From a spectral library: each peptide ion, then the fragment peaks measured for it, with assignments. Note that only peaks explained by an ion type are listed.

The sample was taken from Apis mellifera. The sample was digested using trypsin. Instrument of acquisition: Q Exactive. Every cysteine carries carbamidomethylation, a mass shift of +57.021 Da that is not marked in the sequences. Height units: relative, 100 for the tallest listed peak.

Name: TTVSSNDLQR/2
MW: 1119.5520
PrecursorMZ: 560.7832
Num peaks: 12
175.106 8 a2
175.121 31 y1
185.092 26 b2-H2O
203.103 12 b2
284.160 9 b3-H2O
416.262 16 y3
645.339 9 y5
732.363 33 y6
802.366 6 y7-NH3
819.395 100 y7
918.465 58 y8
928.444 6 b9-H2O
Chance of being right: 0.99

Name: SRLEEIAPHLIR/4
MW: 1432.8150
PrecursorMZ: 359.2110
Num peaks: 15
110.072 100 H immonium
175.119 69 y1
223.154 21 internal HL-CO
227.114 64 b2-NH3
235.118 38 internal PH
244.140 57 b2
251.150 37 internal HL
269.676 54 y4++
288.202 21 y2
318.202 54 y5++
357.226 16 b3
401.285 55 y3
486.268 24 b4
538.345 55 y4
635.391 74 y5
Chance of being right: 0.99